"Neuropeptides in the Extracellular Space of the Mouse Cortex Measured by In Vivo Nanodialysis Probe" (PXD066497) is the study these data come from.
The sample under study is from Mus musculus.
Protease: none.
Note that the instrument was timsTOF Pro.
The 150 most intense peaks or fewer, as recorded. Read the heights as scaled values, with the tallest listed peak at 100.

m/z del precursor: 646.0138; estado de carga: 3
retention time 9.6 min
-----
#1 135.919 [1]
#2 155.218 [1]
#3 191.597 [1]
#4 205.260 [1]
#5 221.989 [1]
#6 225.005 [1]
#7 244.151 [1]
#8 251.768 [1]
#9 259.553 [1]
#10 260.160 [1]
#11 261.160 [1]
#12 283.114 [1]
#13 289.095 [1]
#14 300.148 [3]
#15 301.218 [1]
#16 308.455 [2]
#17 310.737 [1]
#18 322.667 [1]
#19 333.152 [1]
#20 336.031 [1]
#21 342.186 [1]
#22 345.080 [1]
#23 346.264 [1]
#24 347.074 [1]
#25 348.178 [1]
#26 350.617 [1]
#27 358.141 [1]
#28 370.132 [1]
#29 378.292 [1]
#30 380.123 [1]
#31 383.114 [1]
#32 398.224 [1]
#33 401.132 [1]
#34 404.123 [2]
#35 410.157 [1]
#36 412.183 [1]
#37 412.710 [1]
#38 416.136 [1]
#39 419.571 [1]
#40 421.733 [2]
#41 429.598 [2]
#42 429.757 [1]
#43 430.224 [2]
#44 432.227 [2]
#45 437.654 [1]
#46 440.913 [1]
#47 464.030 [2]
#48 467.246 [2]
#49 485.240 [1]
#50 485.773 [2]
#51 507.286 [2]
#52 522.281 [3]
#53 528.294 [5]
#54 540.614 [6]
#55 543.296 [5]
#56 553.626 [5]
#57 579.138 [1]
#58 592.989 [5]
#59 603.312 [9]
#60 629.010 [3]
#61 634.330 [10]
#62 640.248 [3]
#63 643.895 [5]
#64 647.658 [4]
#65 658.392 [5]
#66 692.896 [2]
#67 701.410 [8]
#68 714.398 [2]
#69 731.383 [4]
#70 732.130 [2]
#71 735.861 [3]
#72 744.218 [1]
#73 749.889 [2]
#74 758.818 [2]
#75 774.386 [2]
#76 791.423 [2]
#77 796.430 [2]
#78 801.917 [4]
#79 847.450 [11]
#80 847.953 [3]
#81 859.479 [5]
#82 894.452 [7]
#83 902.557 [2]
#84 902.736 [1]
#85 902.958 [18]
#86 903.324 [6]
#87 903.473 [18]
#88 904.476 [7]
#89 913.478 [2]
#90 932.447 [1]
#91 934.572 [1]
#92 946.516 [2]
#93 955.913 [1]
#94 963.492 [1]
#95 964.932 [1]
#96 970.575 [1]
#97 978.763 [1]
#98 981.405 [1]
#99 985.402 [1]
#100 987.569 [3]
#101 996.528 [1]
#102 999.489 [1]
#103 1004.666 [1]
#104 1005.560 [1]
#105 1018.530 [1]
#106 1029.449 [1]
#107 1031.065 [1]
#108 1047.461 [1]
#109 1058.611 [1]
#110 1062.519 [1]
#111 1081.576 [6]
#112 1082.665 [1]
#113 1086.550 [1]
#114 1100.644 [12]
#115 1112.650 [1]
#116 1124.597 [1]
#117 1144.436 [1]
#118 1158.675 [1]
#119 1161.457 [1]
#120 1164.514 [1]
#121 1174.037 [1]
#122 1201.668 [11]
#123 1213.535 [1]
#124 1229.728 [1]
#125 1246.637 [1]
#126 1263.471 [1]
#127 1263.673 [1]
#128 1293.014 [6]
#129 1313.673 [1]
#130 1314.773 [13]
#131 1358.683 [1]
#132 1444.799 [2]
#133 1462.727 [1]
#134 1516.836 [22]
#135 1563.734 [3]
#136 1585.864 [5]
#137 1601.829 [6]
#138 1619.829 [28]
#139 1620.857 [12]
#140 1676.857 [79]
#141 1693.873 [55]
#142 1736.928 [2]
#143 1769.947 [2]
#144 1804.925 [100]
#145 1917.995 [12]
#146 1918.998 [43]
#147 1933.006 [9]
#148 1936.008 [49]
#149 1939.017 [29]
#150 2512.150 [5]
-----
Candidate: SRNGKTSKKITISDCGQL
Assignment confidence: 99%
Calculated mass: 1935.0208 Da | Mass error: -0.6 ppm | Explained intensity: 48% | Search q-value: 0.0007 | Residues whose order the peaks leave open: S1-K5, T6-S7, T11-I12
Ion assignments: b17 (1804.925) | b16 (1676.857) | p (1936.008) | b15 (1619.829) | b14 (1516.836) | b17++ (902.958) | b12 (1314.773) | b10 (1100.644) | b13++ (701.410) | b17-NH3++ (894.452) | b15-H2O (1601.829) | b5 (543.296) | b8 (859.479) | b15-NH3++ (801.917) | b7 (731.383) | b9 (987.569) | y3-NH3 (300.148) | b13-NH3++ (692.896) | internal-DCGQ (404.123) | b9-NH3++ (485.773) | b8-NH3++ (421.733) | y2 (260.160) | y9-NH3 (932.447) | internal-CGQ (289.095)